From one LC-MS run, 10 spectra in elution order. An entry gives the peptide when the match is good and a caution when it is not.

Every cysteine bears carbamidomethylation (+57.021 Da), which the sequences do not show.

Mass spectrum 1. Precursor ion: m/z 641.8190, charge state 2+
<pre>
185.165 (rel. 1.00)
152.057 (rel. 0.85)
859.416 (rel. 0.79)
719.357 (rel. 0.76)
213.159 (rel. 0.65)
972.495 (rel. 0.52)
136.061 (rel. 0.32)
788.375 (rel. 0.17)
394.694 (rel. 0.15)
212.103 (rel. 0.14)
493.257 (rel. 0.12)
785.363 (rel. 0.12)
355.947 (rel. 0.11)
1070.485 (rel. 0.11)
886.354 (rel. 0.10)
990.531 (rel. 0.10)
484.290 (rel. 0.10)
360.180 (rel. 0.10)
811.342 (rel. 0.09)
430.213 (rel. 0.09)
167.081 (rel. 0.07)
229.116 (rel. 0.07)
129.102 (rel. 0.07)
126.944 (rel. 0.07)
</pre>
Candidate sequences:
1. VILAS(ph)PETSSAK (prob. 0.90)
Matched intensity: 69%; Measured neutral mass: 1281.623 Da
Annotated peaks:
  129.102 y1-H2O
  185.165 a2
  213.159 b2
  360.180 y7^2+
  394.694 y8-H3PO4^2+
  430.213 y9-H3PO4^2+
  493.257 y5
  719.357 y7
  788.375 y8-H3PO4
  859.416 y9-H3PO4
  886.354 y8
  972.495 y10-H3PO4
  1070.485 y10

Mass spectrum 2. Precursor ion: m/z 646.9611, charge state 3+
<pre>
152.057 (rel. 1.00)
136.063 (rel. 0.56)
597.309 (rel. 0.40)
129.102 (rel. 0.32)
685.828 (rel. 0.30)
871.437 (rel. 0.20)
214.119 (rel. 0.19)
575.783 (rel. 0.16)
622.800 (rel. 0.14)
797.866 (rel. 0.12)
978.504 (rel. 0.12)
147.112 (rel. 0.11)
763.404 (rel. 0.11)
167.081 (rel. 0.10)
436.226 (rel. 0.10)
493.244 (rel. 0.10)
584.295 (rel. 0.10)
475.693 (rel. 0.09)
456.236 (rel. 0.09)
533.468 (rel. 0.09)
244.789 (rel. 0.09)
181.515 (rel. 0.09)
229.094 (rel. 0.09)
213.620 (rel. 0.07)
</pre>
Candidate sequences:
1. VNNVTS(ph)PEFTSVQHGSR (prob. 0.70)
2. VNNVT(ph)SPEFTSVQHGSR (prob. 0.20)
The fragments leave the site open.
Measured neutral mass: 1937.861 Da
Annotated peaks (top candidate):
  214.119 b2
  436.226 y8^2+
  456.236 y4
  584.295 y5
  597.309 b6-H3PO4
  622.800 y11^2+
  871.437 y8

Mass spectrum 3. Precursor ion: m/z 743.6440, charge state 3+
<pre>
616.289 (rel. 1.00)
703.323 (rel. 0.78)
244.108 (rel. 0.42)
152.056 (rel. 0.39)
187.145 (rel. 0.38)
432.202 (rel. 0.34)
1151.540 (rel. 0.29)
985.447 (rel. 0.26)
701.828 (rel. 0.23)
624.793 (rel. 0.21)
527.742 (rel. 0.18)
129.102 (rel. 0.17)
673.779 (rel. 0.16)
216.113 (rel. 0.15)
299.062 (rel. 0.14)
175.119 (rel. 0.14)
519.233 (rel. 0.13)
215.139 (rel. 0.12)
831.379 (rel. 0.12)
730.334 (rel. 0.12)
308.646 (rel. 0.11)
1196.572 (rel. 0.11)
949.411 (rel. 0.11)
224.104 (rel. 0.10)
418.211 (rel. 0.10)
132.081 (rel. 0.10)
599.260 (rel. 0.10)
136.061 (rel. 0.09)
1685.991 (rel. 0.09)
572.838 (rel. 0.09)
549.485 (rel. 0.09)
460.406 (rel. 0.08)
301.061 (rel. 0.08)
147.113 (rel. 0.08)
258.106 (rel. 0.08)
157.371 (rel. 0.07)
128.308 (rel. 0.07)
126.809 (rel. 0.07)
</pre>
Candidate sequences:
1. GWGQQDGPGPPS(ph)PGQSPSPCR (prob. 0.99)
Matched intensity: 65%; Measured neutral mass: 2227.910 Da
Annotated peaks:
  175.119 y1
  216.113 a2
  244.108 b2
  308.646 y5^2+
  432.202 y3
  519.233 y4
  527.742 y10-H3PO4^2+
  599.260 y5-NH3
  616.289 y5
  624.793 y12-H3PO4^2+
  673.779 y12^2+
  701.828 y14-H3PO4^2+
  703.323 y6
  730.334 y15-H3PO4^2+
  831.379 y7
  985.447 y9
  1151.540 y11-H3PO4

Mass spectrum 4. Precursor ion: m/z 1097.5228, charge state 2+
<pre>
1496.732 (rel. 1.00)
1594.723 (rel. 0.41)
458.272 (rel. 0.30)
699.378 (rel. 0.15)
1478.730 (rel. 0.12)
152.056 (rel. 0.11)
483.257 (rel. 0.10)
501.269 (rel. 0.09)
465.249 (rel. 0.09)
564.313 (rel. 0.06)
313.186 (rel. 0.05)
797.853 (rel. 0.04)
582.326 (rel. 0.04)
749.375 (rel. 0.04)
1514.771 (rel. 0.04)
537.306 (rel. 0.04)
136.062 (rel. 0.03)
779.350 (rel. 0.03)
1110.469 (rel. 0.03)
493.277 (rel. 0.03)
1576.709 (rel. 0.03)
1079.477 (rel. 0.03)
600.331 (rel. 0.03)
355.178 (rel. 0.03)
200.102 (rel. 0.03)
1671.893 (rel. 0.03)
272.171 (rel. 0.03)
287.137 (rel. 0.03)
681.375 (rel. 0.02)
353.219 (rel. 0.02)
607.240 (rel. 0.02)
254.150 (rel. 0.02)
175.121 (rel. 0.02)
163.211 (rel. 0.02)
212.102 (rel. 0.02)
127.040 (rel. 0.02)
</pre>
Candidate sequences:
1. GAASTLVPGVSETSAS(ph)PGSPSVR (prob. 0.55)
2. GAASTLVPGVSETSASPGS(ph)PSVR (prob. 0.15)
3. GAASTLVPGVSETS(ph)ASPGSPSVR (prob. 0.10)
The fragments leave the site open.
Measured neutral mass: 2193.031 Da
Annotated peaks (top candidate):
  175.121 y1
  200.102 b3
  254.150 internal-VPG
  287.137 b4
  353.219 internal-VPGV
  458.272 y4
  483.257 b6-H2O
  501.269 b6
  582.326 b7-H2O
  600.331 b7
  681.375 y7-H2O
  699.378 y7
  797.853 y16^2+
  1496.732 y16-H3PO4
  1576.709 y16-H2O
  1594.723 y16

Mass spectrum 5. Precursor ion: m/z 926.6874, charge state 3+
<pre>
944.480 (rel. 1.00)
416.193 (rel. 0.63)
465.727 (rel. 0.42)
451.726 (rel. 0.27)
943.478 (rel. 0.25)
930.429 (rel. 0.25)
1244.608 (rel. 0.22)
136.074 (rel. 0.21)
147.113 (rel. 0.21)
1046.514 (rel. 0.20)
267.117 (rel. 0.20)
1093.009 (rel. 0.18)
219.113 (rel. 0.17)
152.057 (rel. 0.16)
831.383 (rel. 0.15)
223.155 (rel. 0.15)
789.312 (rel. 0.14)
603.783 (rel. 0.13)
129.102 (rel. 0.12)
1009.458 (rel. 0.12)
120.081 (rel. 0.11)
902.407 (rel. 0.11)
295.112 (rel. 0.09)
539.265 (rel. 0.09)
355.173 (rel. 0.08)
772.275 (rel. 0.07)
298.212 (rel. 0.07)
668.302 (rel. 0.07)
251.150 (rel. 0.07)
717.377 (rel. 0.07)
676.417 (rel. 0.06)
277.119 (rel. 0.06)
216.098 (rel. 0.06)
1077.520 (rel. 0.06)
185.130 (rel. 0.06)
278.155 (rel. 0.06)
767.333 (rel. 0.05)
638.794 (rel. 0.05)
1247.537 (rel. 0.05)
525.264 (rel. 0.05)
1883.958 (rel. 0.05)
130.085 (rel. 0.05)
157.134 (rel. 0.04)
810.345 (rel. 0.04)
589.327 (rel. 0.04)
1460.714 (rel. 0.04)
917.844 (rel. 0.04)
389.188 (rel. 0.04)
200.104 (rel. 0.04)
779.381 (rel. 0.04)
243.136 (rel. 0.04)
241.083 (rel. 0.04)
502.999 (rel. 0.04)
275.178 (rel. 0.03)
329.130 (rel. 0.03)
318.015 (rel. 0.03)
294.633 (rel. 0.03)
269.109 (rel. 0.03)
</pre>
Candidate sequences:
1. HIVNHDDVFEES(ph)EELS(ph)SDEEMK (prob. 0.40)
2. HIVNHDDVFEES(ph)EELSS(ph)DEEMK (prob. 0.30)
3. HIVNHDDVFEESEELS(ph)S(ph)DEEMK (prob. 0.15)
The fragments leave the site open.
Measured neutral mass: 2777.040 Da
Annotated peaks (top candidate):
  120.081 immonium F
  129.102 y1-H2O
  130.085 y1-NH3
  147.113 y1
  223.155 a2
  251.150 b2
  278.155 y2
  389.188 y3-H2O
  416.193 b7^2+
  465.727 b8^2+
  539.265 b9^2+
  603.783 b10^2+
  668.302 b11^2+
  767.333 b13-H3PO4^2+
  831.383 b7
  930.429 b8
  1077.520 b9

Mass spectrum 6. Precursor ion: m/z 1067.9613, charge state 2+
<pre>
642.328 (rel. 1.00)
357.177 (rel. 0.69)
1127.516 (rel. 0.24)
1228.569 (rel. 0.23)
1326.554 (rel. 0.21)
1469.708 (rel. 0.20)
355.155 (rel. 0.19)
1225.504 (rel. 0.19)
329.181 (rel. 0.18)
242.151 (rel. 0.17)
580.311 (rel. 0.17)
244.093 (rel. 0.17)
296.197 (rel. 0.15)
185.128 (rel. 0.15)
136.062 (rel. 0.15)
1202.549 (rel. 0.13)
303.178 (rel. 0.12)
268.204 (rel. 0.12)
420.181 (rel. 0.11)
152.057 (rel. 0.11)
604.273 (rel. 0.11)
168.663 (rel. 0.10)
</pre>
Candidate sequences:
1. SSS(ph)LIQLTSQNSS(ph)PNQQR (prob. 0.40)
2. SS(ph)SLIQLTSQNSS(ph)PNQQR (prob. 0.25)
3. S(ph)SSLIQLTSQNSS(ph)PNQQR (prob. 0.10)
The fragments leave the site open.
Measured neutral mass: 2133.908 Da
Annotated peaks (top candidate):
  242.151 internal-IQ
  244.093 b3-H3PO4
  303.178 y2
  357.177 b4-H3PO4
  642.328 y5
  1127.516 y10-H3PO4
  1225.504 y10
  1228.569 y11-H3PO4
  1326.554 y11
  1469.708 y13-H3PO4

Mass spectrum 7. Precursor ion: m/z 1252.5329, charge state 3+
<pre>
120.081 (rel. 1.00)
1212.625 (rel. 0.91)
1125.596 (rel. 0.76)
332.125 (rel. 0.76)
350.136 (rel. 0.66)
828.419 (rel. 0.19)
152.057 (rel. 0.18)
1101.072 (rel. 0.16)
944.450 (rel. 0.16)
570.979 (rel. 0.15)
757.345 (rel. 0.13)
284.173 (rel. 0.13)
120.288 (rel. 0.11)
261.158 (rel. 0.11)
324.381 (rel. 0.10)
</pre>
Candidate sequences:
1. DSFIENSSSNCTSGSS(ph)KPNS(ph)PSISPSILSNTEHK (prob. 0.05)
2. DSFIENS(ph)SSNCTSGSSKPNS(ph)PSISPSILSNTEHK (prob. 0.05)
3. DSFIENSS(ph)SNCTSGSSKPNS(ph)PSISPSILSNTEHK (prob. 0.05)
4. DSFIENSSS(ph)NCTSGSSKPNS(ph)PSISPSILSNTEHK (prob. 0.05)
The fragments leave the site open.
Measured neutral mass: 3754.577 Da
Annotated peaks (top candidate):
  120.081 immonium F
  284.173 y2
  332.125 b3-H2O
  350.136 b3
  828.419 y7
  944.450 y17^2+
  1125.596 y10
  1212.625 y11

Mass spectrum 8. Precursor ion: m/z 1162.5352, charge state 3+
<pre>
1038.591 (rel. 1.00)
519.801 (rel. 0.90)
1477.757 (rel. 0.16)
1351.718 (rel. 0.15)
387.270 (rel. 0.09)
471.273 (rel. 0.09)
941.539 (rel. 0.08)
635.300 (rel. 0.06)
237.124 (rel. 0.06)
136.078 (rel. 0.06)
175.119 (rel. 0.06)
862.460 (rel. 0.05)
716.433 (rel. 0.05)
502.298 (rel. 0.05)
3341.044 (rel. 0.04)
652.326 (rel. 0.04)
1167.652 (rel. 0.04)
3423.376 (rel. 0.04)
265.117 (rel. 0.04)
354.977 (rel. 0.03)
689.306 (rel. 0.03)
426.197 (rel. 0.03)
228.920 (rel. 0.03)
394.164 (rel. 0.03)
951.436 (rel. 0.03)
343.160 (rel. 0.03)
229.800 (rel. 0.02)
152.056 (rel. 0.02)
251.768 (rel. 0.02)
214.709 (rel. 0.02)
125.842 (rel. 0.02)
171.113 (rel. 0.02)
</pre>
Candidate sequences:
1. TYEQIKVDENENCSSLGS(ph)PSEPPQTLDLVR (prob. 0.85)
Matched intensity: 88%; Measured neutral mass: 3484.584 Da
Annotated peaks:
  136.078 immonium Y
  171.113 internal-LG
  175.119 y1
  237.124 a2
  265.117 b2
  387.270 y3
  394.164 b3
  471.273 y8^2+
  502.298 y4
  519.801 y9^2+
  635.300 b5
  652.326 internal-PPQTLD
  716.433 y6
  862.460 b7
  941.539 y8
  1038.591 y9
  1351.718 y12
  1477.757 y14-H3PO4

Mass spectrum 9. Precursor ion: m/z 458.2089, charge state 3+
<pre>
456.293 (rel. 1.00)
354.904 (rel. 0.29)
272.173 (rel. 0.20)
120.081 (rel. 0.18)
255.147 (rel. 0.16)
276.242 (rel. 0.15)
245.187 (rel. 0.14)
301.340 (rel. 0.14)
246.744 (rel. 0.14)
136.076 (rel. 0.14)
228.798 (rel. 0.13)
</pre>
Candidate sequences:
1. S(ph)FDASDTLALPR (prob. 0.30)
2. SFDAS(ph)DTLALPR (prob. 0.20)
3. SFDASDT(ph)LALPR (prob. 0.10)
The fragments leave the site open.
Measured neutral mass: 1371.605 Da
Annotated peaks (top candidate):
  120.081 immonium F
  255.147 y2-NH3
  272.173 y2
  456.293 y4

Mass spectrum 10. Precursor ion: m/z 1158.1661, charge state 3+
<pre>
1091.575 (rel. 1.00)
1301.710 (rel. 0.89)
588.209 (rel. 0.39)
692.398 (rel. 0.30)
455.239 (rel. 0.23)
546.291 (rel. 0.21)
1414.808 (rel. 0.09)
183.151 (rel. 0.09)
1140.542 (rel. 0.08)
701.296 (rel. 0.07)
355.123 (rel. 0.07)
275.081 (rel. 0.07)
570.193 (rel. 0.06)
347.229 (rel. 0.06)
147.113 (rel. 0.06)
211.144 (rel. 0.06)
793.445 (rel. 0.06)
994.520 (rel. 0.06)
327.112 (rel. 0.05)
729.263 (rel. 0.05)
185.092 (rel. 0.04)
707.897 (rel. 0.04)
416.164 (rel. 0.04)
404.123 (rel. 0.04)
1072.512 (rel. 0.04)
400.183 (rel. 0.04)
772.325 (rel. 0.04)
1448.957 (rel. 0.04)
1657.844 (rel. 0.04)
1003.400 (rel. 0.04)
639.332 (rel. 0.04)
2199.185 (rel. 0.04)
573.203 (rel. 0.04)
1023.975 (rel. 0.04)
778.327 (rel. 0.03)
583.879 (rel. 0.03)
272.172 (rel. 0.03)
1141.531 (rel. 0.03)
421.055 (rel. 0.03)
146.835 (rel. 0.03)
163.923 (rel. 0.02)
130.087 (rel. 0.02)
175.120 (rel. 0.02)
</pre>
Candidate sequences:
1. CNPSNSS(ph)PSSAACAPSCAGDLPLPSNTPTFSIK (prob. 0.50)
2. CNPSNS(ph)SPSSAACAPSCAGDLPLPSNTPTFSIK (prob. 0.10)
3. CNPSNSSPSSAACAPS(ph)CAGDLPLPSNTPTFSIK (prob. 0.10)
4. CNPSNSSPSS(ph)AACAPSCAGDLPLPSNTPTFSIK (prob. 0.05)
The fragments leave the site open.
Measured neutral mass: 3471.476 Da
Annotated peaks (top candidate):
  130.087 y1-NH3
  147.113 y1
  183.151 internal-LP-CO
  185.092 internal-PS
  211.144 internal-LP
  275.081 b2
  347.229 y3
  400.183 internal-PSNT
  404.123 internal-CAGD
  546.291 y10^2+
  573.203 b5
  588.209 internal-PSCAGD
  692.398 y6
  707.897 y13^2+
  729.263 b7-H3PO4
  793.445 y7
  994.520 y9
  1091.575 y10
  1301.710 y12

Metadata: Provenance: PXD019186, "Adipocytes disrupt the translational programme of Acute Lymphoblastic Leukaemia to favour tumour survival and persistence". Sample from Homo sapiens. Nalm-6 cells isolated from co-culture, lysed in urea buffer, reduced, alkylated and trypsin digested; desalted on Oasis HLB, phosphopeptides enriched with TiO2; nanoLC (EASY-Spray C18) Q Exactive Plus, data-dependent top-15 HCD. The sample: strain: Nalm-6; material: leukaemia cells isolated from co-culture; health: acute lymphoblastic leukaemia; medium: RPMI 1640 with 10% FBS; extract: phosphopeptides (TiO2 enrichment). Protein digestion was performed with trypsin.